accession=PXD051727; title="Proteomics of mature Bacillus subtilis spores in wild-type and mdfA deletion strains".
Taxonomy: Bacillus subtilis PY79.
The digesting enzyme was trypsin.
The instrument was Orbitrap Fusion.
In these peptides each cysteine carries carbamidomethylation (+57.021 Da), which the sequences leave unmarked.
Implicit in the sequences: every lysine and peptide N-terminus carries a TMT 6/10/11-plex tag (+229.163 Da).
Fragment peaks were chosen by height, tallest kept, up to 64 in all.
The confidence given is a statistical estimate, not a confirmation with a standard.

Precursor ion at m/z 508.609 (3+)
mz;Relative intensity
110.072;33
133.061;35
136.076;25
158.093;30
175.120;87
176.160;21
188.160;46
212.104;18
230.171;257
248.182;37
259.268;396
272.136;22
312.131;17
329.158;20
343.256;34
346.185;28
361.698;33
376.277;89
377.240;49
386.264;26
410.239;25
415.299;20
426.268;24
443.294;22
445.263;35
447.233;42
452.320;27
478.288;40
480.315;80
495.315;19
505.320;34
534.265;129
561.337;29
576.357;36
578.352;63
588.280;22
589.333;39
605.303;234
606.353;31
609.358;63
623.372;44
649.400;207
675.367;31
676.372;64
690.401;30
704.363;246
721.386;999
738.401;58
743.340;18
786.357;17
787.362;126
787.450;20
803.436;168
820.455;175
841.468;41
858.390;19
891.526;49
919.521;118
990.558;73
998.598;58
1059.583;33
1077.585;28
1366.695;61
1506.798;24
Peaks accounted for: y1 +R (175.120), y3 +GN (346.185), y4 +T (447.233), y5 +S (534.265), y6 +A (605.303), y7 +V (704.363), y8 +V (803.436), b2 +RG (443.294), b3 +Y (606.353), b4 +D (721.386), b5 +V (820.455), b6 +V (919.521), b7 +A (990.558), b8 +S (1077.585), y1-NH3 (158.093), y2-NH3 (272.136), y3-NH3 (329.158), y6-NH3 (588.280), b2-NH3 (426.268), b3-NH3 (589.333), b8-H2O (1059.583), a2 (415.299), a6 (891.526), immonium Y (136.076), intact tag (230.171)
Peptide call: RGYDVVASTGNR
ID confidence: 0.99
Modified residues: only the fixed ones
Chemical formula: C61[13C]4H107N20[15N]O21
Calculated mass: 1522.8055 Da
Share of listed intensity explained: 58%
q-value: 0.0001
Source protein: Putative quinone oxidoreductase YhfP (yhfP, O07615)
Neutral mass: 1522.805 Da